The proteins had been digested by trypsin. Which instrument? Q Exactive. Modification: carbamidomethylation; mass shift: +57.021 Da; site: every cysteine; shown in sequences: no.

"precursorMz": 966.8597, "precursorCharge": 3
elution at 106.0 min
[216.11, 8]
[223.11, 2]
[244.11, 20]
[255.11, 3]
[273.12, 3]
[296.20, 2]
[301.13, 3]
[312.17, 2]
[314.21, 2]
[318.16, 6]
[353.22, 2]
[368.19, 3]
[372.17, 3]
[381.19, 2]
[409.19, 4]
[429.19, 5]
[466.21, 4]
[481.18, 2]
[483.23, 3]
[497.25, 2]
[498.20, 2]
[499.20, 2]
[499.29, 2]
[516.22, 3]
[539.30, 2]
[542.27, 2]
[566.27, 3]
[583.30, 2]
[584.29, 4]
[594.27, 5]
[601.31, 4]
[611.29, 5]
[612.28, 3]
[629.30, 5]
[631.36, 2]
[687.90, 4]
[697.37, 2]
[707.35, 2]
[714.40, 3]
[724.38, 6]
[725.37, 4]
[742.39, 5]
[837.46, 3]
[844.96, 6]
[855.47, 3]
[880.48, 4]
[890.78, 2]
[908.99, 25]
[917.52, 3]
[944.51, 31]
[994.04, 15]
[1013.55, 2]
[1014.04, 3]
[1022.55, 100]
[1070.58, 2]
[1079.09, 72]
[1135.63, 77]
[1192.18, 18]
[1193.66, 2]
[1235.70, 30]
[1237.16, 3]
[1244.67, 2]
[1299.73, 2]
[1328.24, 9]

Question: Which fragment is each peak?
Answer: {"y8": 917.52, "y11++": 631.36, "y12++": 687.90, "y15++": 844.96, "y16++": 880.48, "y17++": 908.99, "y18++": 944.51, "y19++": 994.04, "y20++": 1022.55, "y21++": 1079.09, "y22++": 1135.63, "y23++": 1192.18, "y24++": 1235.70, "y25++": 1299.73, "y26++": 1328.24, "b2": 244.11, "b3": 301.13, "b4": 429.19, "b5": 516.22, "b6": 629.30, "b7": 742.39, "b8": 855.47, "y11-NH3": 1244.67, "y20-H2O++": 1013.55, "y20-NH3++": 1014.04, "y21-NH3++": 1070.58, "b5-NH3": 499.20, "b6-H2O": 611.29, "b7-H2O": 724.38, "b8-H2O": 837.46, "a2": 216.11, "a6": 601.31, "a7": 714.40, "internal-GQS-H2O": 255.11, "internal-GQS": 273.12, "internal-SII-H2O": 296.20, "internal-SII": 314.21, "internal-WGQ": 372.17}

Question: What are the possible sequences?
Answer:
* GWGQSIIIGVAGAGQEISTRPFQLVTGR, confident, 99%

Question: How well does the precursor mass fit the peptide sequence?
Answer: theoretical_mz=966.8577; error=+2.1 ppm.

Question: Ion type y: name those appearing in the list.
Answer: y8, y11, y12, y15, y16, y17, y18, y19, y20, y21, y22, y23, y24, y25 and y26.

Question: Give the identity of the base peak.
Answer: The peak at m/z 1022.55 is the ion y20++, which here means the last 20 residues (GVAGAGQEISTRPFQLVTGR), charge 2+.

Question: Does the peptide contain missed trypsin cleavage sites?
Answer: Missed cleavages: none.